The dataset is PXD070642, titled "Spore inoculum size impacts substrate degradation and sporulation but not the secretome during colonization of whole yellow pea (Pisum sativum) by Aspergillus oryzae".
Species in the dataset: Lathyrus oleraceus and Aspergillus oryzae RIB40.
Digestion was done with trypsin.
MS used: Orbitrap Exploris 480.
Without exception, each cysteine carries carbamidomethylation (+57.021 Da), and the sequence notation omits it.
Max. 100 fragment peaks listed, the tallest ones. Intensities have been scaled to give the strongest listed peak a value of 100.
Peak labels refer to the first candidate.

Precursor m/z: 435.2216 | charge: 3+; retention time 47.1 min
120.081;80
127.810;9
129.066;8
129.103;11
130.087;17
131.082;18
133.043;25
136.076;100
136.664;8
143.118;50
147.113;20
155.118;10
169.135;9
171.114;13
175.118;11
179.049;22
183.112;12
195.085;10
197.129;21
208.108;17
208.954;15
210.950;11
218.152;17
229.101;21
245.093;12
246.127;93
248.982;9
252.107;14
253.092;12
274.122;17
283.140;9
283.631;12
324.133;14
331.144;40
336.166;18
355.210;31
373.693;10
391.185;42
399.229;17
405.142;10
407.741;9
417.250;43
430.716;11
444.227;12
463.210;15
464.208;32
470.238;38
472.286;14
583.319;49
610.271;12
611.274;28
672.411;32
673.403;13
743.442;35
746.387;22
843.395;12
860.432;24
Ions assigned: 129.103 (y1-H2O), 130.087 (y1-NH3), 133.043 (a1), 136.076 (imm Y), 143.118 (int. LG-CO), 147.113 (y1), 171.114 (int. LG), 218.152 (y2), 246.127 (a2), 253.092 (int. DH), 274.122 (b2), 324.133 (int. DHA), 331.144 (b3), 355.210 (y3), 373.693 (y6++), 430.716 (y7++), 444.227 (b4), 470.238 (y4), 583.319 (y5), 746.387 (y6), 843.395 (y7-NH3), 860.432 (y7)
Best match: CLGLNYLDHAK (99%)
Elemental formula: C57H90N16O17S | Error: +3.0 ppm | Bond coverage: 9 of 10 | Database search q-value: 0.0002 | From protein: DNA, SC010 (AO090010000659, Q2TW88) | Observed mass: 1302.643 Da | Order not fixed by the main ion series: C1-L2